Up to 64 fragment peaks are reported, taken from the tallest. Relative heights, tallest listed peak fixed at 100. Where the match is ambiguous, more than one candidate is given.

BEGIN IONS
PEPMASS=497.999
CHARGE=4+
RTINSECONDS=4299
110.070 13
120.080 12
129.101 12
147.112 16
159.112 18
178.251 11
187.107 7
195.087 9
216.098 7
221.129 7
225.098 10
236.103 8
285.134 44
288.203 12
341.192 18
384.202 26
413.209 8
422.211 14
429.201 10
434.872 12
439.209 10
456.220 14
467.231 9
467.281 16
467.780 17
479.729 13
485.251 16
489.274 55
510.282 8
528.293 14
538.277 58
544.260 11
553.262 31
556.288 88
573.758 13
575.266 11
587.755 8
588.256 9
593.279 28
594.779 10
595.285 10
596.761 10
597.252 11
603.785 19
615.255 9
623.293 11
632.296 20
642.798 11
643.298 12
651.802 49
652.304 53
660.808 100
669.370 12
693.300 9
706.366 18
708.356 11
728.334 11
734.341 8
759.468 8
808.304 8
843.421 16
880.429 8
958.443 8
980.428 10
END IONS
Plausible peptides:
#1 FHVTALGGTFDHIHDGHK [0.99]
Mods: none; Chemical formula: C90H129N27O25; Monoisotopic mass: 1987.9653 Da; Explained intensity: 68%; Bond coverage: 15 of 17; Order taken from the database: F1-H2, G16-H17
Fragment ions: 147.112 y1; 341.192 y3; 456.220 y4; 593.279 y5; 706.366 y6; 843.421 y7; 422.211 y7++; 958.443 y8; 479.729 y8++; 553.262 y9++; 603.785 y10++; 632.296 y11++; 660.808 y12++; 285.134 b2; 384.202 b3; 485.251 b4; 556.288 b5; 669.370 b6; 129.101 y1-H2O; 575.266 y5-H2O; 413.209 y7-H2O++; 544.260 y9-H2O++; 594.779 y10-H2O++; 623.293 y11-H2O++; 651.802 y12-H2O++; 538.277 b5-H2O; 528.293 a5; 195.087 GH internal; 216.098 GGT internal; 110.070 imm. H; 120.080 imm. F; 595.285 y10-H2O++ iso1; 652.304 y12-H2O++ iso1

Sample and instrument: Sample conditions: organism: Saccharomyces cerevisiae. Digestion enzyme: trypsin. Ion dissociation was performed by HCD.